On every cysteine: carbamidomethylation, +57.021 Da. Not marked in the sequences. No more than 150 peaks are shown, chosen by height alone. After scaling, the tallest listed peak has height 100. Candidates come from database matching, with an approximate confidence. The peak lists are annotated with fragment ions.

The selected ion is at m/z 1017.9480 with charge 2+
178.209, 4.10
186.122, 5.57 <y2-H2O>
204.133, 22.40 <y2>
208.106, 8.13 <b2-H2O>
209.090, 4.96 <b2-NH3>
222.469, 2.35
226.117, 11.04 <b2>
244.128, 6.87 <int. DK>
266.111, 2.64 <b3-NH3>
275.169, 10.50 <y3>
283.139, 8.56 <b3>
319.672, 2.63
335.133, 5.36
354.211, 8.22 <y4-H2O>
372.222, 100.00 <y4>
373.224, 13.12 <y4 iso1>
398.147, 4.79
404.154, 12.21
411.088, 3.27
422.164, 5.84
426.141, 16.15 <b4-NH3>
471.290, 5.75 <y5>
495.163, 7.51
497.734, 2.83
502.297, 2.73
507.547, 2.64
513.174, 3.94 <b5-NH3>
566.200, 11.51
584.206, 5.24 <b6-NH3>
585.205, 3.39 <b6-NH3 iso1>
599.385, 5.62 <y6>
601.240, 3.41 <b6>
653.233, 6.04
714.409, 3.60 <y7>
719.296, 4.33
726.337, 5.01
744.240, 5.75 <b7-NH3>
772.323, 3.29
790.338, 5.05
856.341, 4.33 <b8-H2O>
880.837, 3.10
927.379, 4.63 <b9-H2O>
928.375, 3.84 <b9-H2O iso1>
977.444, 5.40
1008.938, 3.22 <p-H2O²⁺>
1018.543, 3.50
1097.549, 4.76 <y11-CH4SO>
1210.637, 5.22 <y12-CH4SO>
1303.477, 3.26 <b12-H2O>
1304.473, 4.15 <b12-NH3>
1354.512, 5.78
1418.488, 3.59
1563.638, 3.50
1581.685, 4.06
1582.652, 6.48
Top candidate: QPGCSACLAM(ox)NDDKVPAGK
Probability correct: 0.99
Modifications: oxidation on M10; Formula: C81H135N25O30S3; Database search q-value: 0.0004; Protein: 3-isopropylmalate dehydratase large subunit (leuC, A5FKC6); Residues the ladder does not order: Q1-P2, C4-A6, C7-D12, G18-K19

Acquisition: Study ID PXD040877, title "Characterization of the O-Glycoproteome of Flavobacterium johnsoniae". Sample source (organism): Flavobacterium johnsoniae UW101. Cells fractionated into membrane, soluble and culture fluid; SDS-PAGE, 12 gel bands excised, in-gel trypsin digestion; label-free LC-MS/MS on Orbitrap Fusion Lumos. Recorded for this sample: strain: UW101; material: soluble fraction; extract: SDS-PAGE gel bands, trypsin digest. Protein digestion was performed with trypsin. Instrument | Orbitrap Fusion Lumos.